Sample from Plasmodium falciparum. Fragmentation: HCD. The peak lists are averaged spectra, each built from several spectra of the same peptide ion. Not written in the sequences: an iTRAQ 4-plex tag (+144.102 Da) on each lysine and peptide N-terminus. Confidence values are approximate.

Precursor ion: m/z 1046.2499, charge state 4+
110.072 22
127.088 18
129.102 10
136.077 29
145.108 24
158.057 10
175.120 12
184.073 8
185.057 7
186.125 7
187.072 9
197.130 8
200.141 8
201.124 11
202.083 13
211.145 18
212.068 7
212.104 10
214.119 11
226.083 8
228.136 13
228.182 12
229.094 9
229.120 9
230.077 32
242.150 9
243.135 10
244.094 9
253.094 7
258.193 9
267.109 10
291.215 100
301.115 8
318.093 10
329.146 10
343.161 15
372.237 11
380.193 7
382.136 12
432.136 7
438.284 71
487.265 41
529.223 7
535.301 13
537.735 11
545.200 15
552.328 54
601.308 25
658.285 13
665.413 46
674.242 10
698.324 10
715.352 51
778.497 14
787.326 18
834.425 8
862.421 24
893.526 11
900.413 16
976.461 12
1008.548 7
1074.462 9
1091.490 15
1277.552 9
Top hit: LNDNNFNDADNVNDILEYDHEIIQNSDDILNFK, probability 0.99
Modifications: only the fixed ones
Monoisotopic mass: 4180.9705 Da
Fragment matches:
291.22	y1 +K
438.28	y2 +F
552.33	y3 +N
665.41	y4 +L
778.50	y5 +I
893.53	y6 +D
1008.55	y7 +D
258.19	b1 +L
372.24	b2 +N
487.27	b3 +D
601.31	b4 +N
715.35	b5 +N
862.42	b6 +F
976.46	b7 +N
1091.49	b8 +D
1277.55	b10 +AD
535.30	y3-NH3
698.32	b5-NH3
1074.46	b8-NH3
834.43	a6
184.07	internal NS-H2O
186.13	internal NV-CO
187.07	internal DA
200.14	internal LN-CO
201.12	internal DI-CO
202.08	internal NS
214.12	internal NV
228.14	internal LN
229.09	internal NN
229.12	internal DI
230.08	internal ND
242.15	internal IQ
243.14	internal LE
253.09	internal DH
267.11	internal HE
301.12	internal NDA
318.09	internal SDD
329.15	internal DNV
343.16	internal NDI
380.19	internal HEI
382.14	internal DHE
432.14	internal NSDD
545.20	internal EYDH
110.07	Imm-H
136.08	Imm-Y
145.11	tag ion